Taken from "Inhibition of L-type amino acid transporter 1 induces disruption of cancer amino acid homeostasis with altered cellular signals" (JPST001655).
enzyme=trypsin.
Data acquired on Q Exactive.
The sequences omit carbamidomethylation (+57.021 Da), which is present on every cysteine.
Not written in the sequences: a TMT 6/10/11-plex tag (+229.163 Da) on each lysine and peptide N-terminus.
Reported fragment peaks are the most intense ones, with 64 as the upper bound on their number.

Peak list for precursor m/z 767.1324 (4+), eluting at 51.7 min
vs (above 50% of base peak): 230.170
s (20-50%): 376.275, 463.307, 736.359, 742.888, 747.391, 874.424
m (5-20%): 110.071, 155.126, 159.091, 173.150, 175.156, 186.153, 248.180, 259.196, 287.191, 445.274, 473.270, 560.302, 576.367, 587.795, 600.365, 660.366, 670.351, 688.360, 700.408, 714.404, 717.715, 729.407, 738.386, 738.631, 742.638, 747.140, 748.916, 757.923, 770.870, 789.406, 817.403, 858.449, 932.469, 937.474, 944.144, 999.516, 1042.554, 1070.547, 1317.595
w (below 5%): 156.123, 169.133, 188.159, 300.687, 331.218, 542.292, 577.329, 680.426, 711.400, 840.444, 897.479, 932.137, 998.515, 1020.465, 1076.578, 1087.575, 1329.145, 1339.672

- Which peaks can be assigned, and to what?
  - 376.28: y1 +K
- 463.31: y2 +S
- 600.37: y3 +H
- 300.69: y3++
- 729.41: y4 +E
- 858.45: y5 +E
- 587.80: y7++ +CR
- 736.36: y10++ +PAE
- 287.19: b1 +G
- 473.27: b2 +W
- 560.30: b3 +S
- 688.36: b4 +Q
- 817.40: b5 +E
- 874.42: b6 +G
- 1070.55: b8 +PV
- 714.40: b9++ +K
- 711.40: y4-H2O
- 840.44: y5-H2O
- 770.87: y11-H3PO4++
- 542.29: b3-H2O
- 670.35: b4-H2O
- 748.92: b10-H3PO4++
- 897.48: b13-H3PO4++
- 259.20: a1
- 445.27: a2
- 660.37: a4
- 789.41: a5
- 1042.55: a8
- 742.64: precursor-H3PO4++++
- 110.07: imm H
- 159.09: imm W
- 230.17: whole tag
- 742.89: precursor-H3PO4++++ M+1

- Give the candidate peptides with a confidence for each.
    GWSQEGPVKS(ph)PAECREEHSK, probability 0.99

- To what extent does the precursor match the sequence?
  With a calculated m/z of 767.1334, the error comes to -1.3 ppm.

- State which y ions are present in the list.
  y1, y2, y3, y4, y5, y7 and y10.